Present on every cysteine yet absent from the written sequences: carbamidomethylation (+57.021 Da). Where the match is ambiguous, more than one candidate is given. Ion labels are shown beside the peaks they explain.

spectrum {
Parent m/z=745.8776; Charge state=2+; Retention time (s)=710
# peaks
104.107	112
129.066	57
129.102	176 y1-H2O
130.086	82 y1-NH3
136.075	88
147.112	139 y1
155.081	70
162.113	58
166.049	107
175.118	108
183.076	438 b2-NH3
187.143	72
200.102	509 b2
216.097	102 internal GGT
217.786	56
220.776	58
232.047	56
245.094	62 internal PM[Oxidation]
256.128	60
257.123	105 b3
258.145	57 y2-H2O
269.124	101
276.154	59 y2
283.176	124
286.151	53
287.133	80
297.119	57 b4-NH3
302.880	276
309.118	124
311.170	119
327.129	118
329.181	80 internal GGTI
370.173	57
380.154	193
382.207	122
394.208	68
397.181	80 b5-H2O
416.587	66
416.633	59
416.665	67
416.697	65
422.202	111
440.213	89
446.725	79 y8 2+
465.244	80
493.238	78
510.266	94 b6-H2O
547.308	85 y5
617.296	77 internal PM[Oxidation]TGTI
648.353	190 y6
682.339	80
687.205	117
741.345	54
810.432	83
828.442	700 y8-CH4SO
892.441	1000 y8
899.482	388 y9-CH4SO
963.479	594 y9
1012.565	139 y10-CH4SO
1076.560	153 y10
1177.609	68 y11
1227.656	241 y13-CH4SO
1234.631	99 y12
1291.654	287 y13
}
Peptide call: AQGGTIAPM[Oxidation]TGTIEK
Certainty: fairly confident
Lower-ranked matches: AQGGTIAP[Oxidation]MTGTIEK (doubtful)
Positional isomers that this scan does not fully resolve.
Matched intensity: 65%; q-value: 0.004; Observed mass: 1489.741 Da; Order not fixed by the main ion series: A1-Q2, P8-M9, G11-I13

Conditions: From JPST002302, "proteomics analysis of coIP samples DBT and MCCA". The sample under study is from Mus musculus. Sample details: genotype: wild type; treatment: anti-MCCA antibody pull-down. Enzymatic digestion was performed using trypsin. The instrument in this experiment was Q Exactive; ions were fragmented by HCD.